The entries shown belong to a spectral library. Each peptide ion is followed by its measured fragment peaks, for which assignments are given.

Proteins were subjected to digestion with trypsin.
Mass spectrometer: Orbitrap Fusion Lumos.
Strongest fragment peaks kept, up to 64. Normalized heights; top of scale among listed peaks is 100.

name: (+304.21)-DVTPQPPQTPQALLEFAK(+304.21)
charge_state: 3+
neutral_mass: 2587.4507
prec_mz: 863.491
mzs: [115.086,186.390,226.119,226.811,226.827,230.170,231.116,243.134,261.124,295.178,297.156,305.214,323.171,327.166,350.201,357.980,374.137,380.197,388.290,396.224,398.203,404.581,406.206,410.240,414.236,420.241,424.219,451.320,500.269,519.309,522.357,548.374,602.345,619.351,620.358,634.845,649.332,665.393,669.425,695.441,720.367,734.437,745.525,780.457,782.920,791.420,798.468,817.477,833.451,845.468,872.498,873.005,911.549,975.549,1024.634,1096.674,1167.646,1268.678,1320.785,1390.718,1417.639,1835.659,1864.882,2644.529]
intensities: [3.98,3.88,17.11,16.26,48.93,3.32,3.75,3.47,3.63,3.19,24.41,6.49,15.70,5.88,4.79,3.16,12.82,6.43,6.11,5.48,5.96,3.53,6.65,11.69,3.27,17.46,29.10,39.04,3.41,17.27,34.55,15.06,8.00,4.08,62.99,9.91,5.31,7.73,30.88,4.83,5.34,5.15,4.41,4.53,6.41,5.03,27.54,20.74,8.03,100.00,16.63,25.32,22.74,3.16,13.10,4.89,5.18,8.99,14.21,5.25,3.70,3.99,3.68,3.94]
label: [null,null,"int(PQ)",null,null,null,null,"int(LE)",null,null,"int(PQA)","tag ion","int(PQP)","int(TPQ)",null,null,null,null,null,null,"int(TPQA)",null,null,"int(PQAL)",null,"b1","int(TPQP)","y1",null,"b2","y2",null,"b3-H2O",null,"b3",null,"int(PQPPQT)",null,"y3",null,null,null,null,"y4-H2O",null,null,"y4","a5",null,"b5","y13²⁺","y13²⁺ M+1","y5",null,"y6",null,null,"b9","y9",null,null,null,null,null]
Assignment confidence: very strong

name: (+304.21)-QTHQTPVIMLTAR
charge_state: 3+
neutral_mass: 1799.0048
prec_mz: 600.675
mzs: [110.071,226.815,226.831,230.170,232.176,305.213,310.212,322.196,336.193,344.706,386.225,388.287,400.222,406.262,428.731,433.272,441.253,441.741,450.744,451.320,460.288,516.309,534.321,564.404,568.840,578.310,591.328,612.911,619.865,671.379,679.429,704.411,785.977,792.513,796.503,803.482,820.500,821.000,821.995,823.504,824.004,900.532,957.551,1001.580,1040.627,1042.625,1044.647,1046.645,1065.677,1079.585,1083.603,1129.633,1130.642,1238.731,1411.805,1465.828,1479.852,1482.852,1483.846,1487.870,1490.880,1491.882,1493.888,1512.850]
intensities: [34.74,18.53,10.40,14.15,14.32,18.02,8.82,44.91,23.67,42.93,8.79,10.50,52.62,13.34,9.76,26.85,7.72,10.39,14.70,21.95,10.19,9.19,45.85,31.79,7.63,25.26,18.55,18.69,38.44,34.29,13.45,29.84,7.47,7.13,8.46,12.90,18.69,54.08,100.00,28.52,76.55,89.15,8.44,25.64,22.05,22.74,8.08,29.66,7.89,17.74,10.89,7.83,10.38,8.11,8.62,11.11,28.98,8.83,60.92,13.05,12.83,40.09,14.06,7.34]
label: ["imm(H)",null,null,null,null,"tag ion","int(PVI)",null,"b3²⁺",null,null,null,"b4²⁺",null,null,"b1","int(PVIM)","b5-H2O²⁺","b5²⁺",null,"y4","b2-H2O","b2",null,null,null,"y5",null,null,"b3",null,"y6",null,null,null,"y7",null,null,null,null,null,"y8",null,"y9",null,null,null,null,null,"b7-NH3",null,"y10","y10 M+1",null,null,null,null,null,null,null,null,null,null,null]
Assignment confidence: very strong

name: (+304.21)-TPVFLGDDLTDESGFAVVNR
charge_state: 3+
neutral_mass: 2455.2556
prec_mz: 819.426
mzs: [120.080,175.118,217.081,226.815,226.831,233.164,245.076,261.159,272.134,286.138,288.081,289.161,330.164,362.236,363.164,371.202,373.170,375.228,378.266,388.228,401.165,406.261,431.770,451.319,460.280,487.297,502.213,548.233,558.333,565.360,574.387,582.319,583.271,601.381,602.382,664.430,673.367,682.373,694.400,695.402,705.401,721.456,744.352,748.447,749.450,762.423,834.538,849.454,862.533,919.556,960.484,978.497,1034.581,1075.506,1076.508,1093.523,1149.607,1176.559,1177.561,1194.571,1262.691,1307.657,1422.684,1594.733]
intensities: [22.91,8.80,6.56,7.19,3.51,4.90,4.19,5.14,7.43,4.69,7.08,14.94,3.02,3.81,2.75,4.36,2.89,11.54,3.19,33.37,23.22,53.56,8.80,3.30,6.33,18.70,2.65,13.21,22.02,7.25,12.51,4.31,5.21,4.07,98.68,4.98,2.60,5.86,2.87,18.29,11.96,10.36,5.74,3.32,100.00,36.40,2.69,39.87,26.10,6.02,7.14,27.69,11.69,2.36,2.41,34.52,30.81,3.21,3.50,40.97,6.74,5.62,2.83,5.70]
label: ["imm(F)","y1","int(TD)",null,null,"int(FL-CO)","int(DE)","int(FL)","y2-NH3","int(LGD)","int(GDD)","y2","int(DLT)",null,"int(SGFA)","y3-NH3",null,null,"a1","y3","int(LGDD)","b1",null,null,null,"y4",null,null,"y5",null,"a3",null,null,null,"b3",null,null,null,null,null,"y6","a4",null,null,"b4","y7","a5","y8","b5","b6","y9-H2O","y9","b7","y10-H2O","y10-H2O M+1","y10","b8","y11-H2O","y11-H2O M+1","y11","b9","y12","y13","y15"]
Assignment confidence: very strong